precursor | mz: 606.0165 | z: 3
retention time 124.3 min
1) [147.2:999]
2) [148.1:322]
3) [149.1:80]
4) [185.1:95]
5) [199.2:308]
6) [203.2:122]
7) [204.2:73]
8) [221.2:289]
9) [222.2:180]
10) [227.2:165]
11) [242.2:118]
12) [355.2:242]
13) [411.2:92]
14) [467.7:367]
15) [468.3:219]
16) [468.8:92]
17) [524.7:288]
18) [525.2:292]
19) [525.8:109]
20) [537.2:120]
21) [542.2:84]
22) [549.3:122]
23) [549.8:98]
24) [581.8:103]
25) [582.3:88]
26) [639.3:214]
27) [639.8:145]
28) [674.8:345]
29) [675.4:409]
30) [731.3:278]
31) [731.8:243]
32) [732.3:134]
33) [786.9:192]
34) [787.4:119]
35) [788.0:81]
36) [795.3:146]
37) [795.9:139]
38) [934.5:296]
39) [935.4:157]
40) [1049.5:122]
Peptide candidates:
  LLQLADIDPTLRPTHL, 99%
Chemical formula: C82H138N22O24 | Monoisotopic mass: 1815.0254 Da | Backbone bonds with an ion: 7 of 15 | Taxon: Mus musculus | Measured neutral mass: 1815.028 Da | Order taken from the database: P9-L16
Fragment annotation: a2 = 199.2, b2 = 227.2, b3 = 355.2, y8^2 = 467.7, b4 = 468.3, y9^2 = 525.2, y10^2 = 581.8, y11^2 = 639.3, y12^2 = 674.8, y13^2 = 731.3, y14^2 = 795.3, y8 = 934.5, y8 M+1 = 935.4, y9 = 1049.5

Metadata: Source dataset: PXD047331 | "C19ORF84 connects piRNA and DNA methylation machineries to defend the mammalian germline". The sample under study is from Mus musculus. Protease used: trypsin. Instrument and fragmentation method: Orbitrap Fusion Lumos, HCD. Expect fragment mass errors of up to 0.5 m/z.